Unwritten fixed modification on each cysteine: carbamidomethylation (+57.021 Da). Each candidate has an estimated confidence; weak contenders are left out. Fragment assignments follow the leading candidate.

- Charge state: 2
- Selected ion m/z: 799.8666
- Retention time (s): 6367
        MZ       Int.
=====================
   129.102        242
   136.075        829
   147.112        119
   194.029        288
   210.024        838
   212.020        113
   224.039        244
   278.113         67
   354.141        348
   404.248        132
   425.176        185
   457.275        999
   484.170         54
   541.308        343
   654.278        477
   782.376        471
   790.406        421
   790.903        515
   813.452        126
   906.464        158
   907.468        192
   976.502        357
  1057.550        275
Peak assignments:
129.102	y1-H2O
136.075	imm(Y)
147.112	y1
278.113	b2
457.275	y4
813.452	y7
976.502	y8
Sequence: YNDTEYNLEPNVK - 0.90
Formula: C70H103N17O26
Theoretical neutral mass: 1597.7260 Da
Precursor mass error: -4.6 ppm
Explained intensity: 35%
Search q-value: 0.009
Protein match: Bifunctional uridylyltransferase/uridylyl-removing enzyme (glnD, Q88MI2)
Location: 200-212
Species: Pseudomonas putida
Stretches of unproven order: Y1-N2, D3-E5, N7-E9, P10-V12

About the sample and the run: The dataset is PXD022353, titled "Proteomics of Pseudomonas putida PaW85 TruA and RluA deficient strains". The sample derives from Pseudomonas putida KT2440. Recorded for this sample: strain: PaW85 (KT2440 isogenic); material: whole cells; genotype: truA deletion; medium: M9 glucose + casamino acids; time: mid-log phase. The digesting enzyme was trypsin. The mass spectrometer used for acquisition was LTQ Orbitrap XL.